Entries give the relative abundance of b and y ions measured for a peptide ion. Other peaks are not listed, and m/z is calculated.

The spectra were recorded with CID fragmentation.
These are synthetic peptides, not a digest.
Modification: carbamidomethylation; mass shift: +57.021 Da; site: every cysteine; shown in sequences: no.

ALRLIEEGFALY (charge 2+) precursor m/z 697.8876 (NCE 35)
295.165 : 80 y2
341.230 : 30 b3
366.202 : 30 y3
454.314 : 20 b4
513.271 : 10 y4
515.290 : 60 b9²⁺
550.809 : 879 b10²⁺
567.398 : 110 b5
570.292 : 20 y5
607.351 : 999 b11²⁺
662.369 : 20 y11²⁺
825.483 : 70 b7
828.377 : 70 y7
882.504 : 30 b8
941.461 : 10 y8
1029.573 : 140 b9
1054.546 : 20 y9
1100.610 : 460 b10
1213.694 : 60 b11

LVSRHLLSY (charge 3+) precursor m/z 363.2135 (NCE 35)
182.081 : 150 y1
213.160 : 20 b2
269.113 : 60 y2
297.180 : 20 b5²⁺
353.722 : 80 b6²⁺
394.724 : 10 y6²⁺
410.264 : 160 b7²⁺
438.240 : 130 y7²⁺
453.780 : 999 b8²⁺
487.775 : 60 y8²⁺
495.281 : 20 y4

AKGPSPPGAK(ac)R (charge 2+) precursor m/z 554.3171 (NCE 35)
175.119 : 20 y1
200.139 : 150 b2
257.161 : 30 b3
285.672 : 40 y5²⁺
334.198 : 460 y6²⁺
345.224 : 20 y2
377.714 : 40 y7²⁺
416.262 : 10 y3
426.240 : 80 y8²⁺
441.246 : 90 b5
454.751 : 220 y9²⁺
473.283 : 50 y4
518.799 : 220 y10²⁺
538.298 : 20 b6
570.336 : 190 y5
667.389 : 619 y6
754.421 : 100 y7
763.410 : 10 b9
851.473 : 290 y8
908.495 : 999 y9
933.515 : 40 b10

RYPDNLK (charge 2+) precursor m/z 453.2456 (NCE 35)
147.113 : 180 y1
260.197 : 100 y2
320.172 : 110 b2
323.651 : 30 b5²⁺
374.240 : 739 y3
375.195 : 130 y6²⁺
380.193 : 20 b6²⁺
417.224 : 20 b3
489.267 : 10 y4
532.251 : 999 b4
586.320 : 80 y5
646.294 : 519 b5
749.383 : 60 y6
759.378 : 719 b6

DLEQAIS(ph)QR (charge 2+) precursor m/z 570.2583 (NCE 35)
175.119 : 30 y1
229.118 : 140 b2
303.178 : 100 y2
358.161 : 150 b3
391.681 : 40 y6²⁺
456.203 : 170 y7²⁺
470.176 : 999 y3
486.219 : 170 b4
512.745 : 200 y8²⁺
557.257 : 360 b5
583.260 : 160 y4
654.297 : 260 y5
670.341 : 649 b6
782.356 : 90 y6
911.398 : 80 y7
965.398 : 10 b8

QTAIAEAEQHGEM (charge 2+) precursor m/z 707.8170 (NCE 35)
230.114 : 80 b2
279.101 : 30 y2
301.151 : 60 b3
336.122 : 20 y3
401.163 : 20 y7²⁺
414.235 : 100 b4
465.685 : 20 y8²⁺
473.181 : 130 y4
485.272 : 40 b5
501.203 : 50 y9²⁺
540.259 : 30 b10²⁺
557.745 : 90 y10²⁺
568.770 : 80 b11²⁺
593.264 : 50 y11²⁺
601.240 : 150 y5
614.314 : 90 b6
633.291 : 729 b12²⁺
643.788 : 30 y12²⁺
685.352 : 150 b7
730.282 : 290 y6
801.320 : 539 y7
814.394 : 60 b8
930.362 : 490 y8
942.453 : 40 b9
1001.399 : 999 y9
1079.512 : 30 b10
1114.483 : 180 y10
1136.533 : 60 b11
1185.521 : 220 y11
1265.576 : 30 b12
1286.568 : 10 y12

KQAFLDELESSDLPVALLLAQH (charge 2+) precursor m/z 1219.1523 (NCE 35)
355.172 : 40 y3
468.257 : 140 y4
475.266 : 30 b4
581.341 : 160 y5
588.350 : 90 b5
682.322 : 10 b12²⁺
694.425 : 120 y6
703.377 : 240 b6
738.864 : 10 b13²⁺
765.462 : 180 y7
787.391 : 10 b14²⁺
832.420 : 120 b7
836.925 : 30 b15²⁺
864.530 : 50 y8
872.444 : 110 b16²⁺
928.986 : 120 b17²⁺
945.504 : 270 b8
961.583 : 879 y9
985.528 : 140 b18²⁺
1042.070 : 120 b19²⁺
1074.667 : 919 y10
1077.588 : 70 b20²⁺
1091.076 : 10 y20²⁺
1141.618 : 50 b21²⁺
1155.105 : 30 y21²⁺
1161.579 : 170 b10
1189.694 : 160 y11
1248.611 : 110 b11
1276.726 : 220 y12
1363.758 : 999 y13
1476.722 : 799 b13
1492.801 : 280 y14
1573.774 : 20 b14
1605.885 : 180 y15
1672.843 : 180 b15
1734.927 : 210 y16
1743.880 : 120 b16
1849.954 : 110 y17
1856.964 : 150 b17
1963.038 : 50 y18
1970.048 : 140 b18

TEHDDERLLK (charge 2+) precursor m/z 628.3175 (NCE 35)
231.098 : 20 b2
260.197 : 20 y2
368.156 : 80 b3
373.281 : 10 y3
442.181 : 30 b7²⁺
483.183 : 90 b4
498.723 : 120 b8²⁺
513.272 : 999 y8²⁺
529.382 : 80 y4
555.265 : 250 b9²⁺
577.794 : 70 y9²⁺
598.210 : 260 b5
658.425 : 220 y5
727.253 : 60 b6
773.452 : 150 y6
883.354 : 20 b7
888.479 : 170 y7
996.438 : 50 b8
1025.537 : 50 y8
1109.522 : 150 b9

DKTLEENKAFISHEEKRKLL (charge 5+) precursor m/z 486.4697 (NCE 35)
187.144 : 133 y3²⁺
244.129 : 107 b2
245.186 : 27 y2
265.195 : 27 y4²⁺
294.155 : 13 b5²⁺
320.166 : 107 b8³⁺
329.242 : 599 y5²⁺
343.845 : 13 b9³⁺
345.177 : 40 b3
351.545 : 146 y8³⁺
373.281 : 53 y3
380.556 : 107 y9³⁺
392.868 : 13 b10³⁺
393.763 : 93 y6²⁺
418.251 : 67 y10³⁺
458.261 : 266 b4
459.573 : 13 b12³⁺
467.273 : 133 y11³⁺
479.746 : 426 b8²⁺
490.952 : 67 y12³⁺
505.260 : 40 b13³⁺
515.264 : 53 b9²⁺
526.814 : 573 y8²⁺
529.382 : 40 y4
533.651 : 107 y13³⁺
570.330 : 999 y9²⁺
571.665 : 293 y14³⁺
587.304 : 120 b5
588.798 : 200 b10²⁺
591.288 : 786 b15³⁺
614.679 : 280 y15³⁺
626.872 : 306 y10²⁺
645.340 : 186 b11²⁺
657.477 : 346 y5
686.020 : 40 b17³⁺
688.856 : 27 b12²⁺
695.388 : 107 y17³⁺
700.406 : 173 y11²⁺
716.346 : 93 b6
735.925 : 133 y12²⁺
786.520 : 40 y6
799.972 : 13 y13²⁺
830.389 : 27 b7
915.562 : 13 y7

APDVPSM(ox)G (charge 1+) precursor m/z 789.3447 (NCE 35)
284.124 : 10 b3
310.107 : 40 y3
383.193 : 40 b4
407.159 : 999 y4
480.245 : 20 b5
506.228 : 80 y5
567.277 : 20 b6
714.313 : 80 b7
718.308 : 30 y7